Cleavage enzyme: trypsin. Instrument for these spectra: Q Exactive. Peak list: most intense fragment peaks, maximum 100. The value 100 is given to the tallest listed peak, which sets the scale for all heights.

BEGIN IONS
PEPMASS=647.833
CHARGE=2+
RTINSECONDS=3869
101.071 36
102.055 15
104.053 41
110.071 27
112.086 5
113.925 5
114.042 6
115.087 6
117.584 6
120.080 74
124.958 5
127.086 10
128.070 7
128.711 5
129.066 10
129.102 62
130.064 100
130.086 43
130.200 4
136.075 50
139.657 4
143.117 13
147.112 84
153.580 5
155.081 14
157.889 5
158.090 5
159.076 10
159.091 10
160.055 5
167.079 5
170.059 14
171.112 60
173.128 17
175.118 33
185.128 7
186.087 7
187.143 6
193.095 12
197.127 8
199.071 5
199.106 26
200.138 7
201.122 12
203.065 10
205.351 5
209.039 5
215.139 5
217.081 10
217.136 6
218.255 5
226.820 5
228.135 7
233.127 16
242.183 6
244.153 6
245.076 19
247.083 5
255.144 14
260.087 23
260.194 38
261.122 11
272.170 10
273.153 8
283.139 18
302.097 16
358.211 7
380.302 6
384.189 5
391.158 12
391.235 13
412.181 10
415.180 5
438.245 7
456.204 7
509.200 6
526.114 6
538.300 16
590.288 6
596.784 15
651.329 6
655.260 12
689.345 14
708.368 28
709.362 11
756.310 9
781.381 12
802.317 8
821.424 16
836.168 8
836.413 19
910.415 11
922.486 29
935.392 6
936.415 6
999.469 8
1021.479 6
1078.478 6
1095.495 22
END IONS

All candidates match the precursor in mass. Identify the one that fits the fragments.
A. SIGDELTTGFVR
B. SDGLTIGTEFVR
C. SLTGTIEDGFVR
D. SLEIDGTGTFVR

Candidate B. Match counts for b and y ions: 4 for A, 6 for B, 3 for C and 3 for D.

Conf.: confident
Explained peaks: imm E 102.055, imm R-17 112.086, imm F 120.080, y_1-17 158.090, y_1 175.118, b_2 203.065, b_3 260.087, b_5-18 456.204, y_6 708.368, y_8 922.486, b_10 1021.479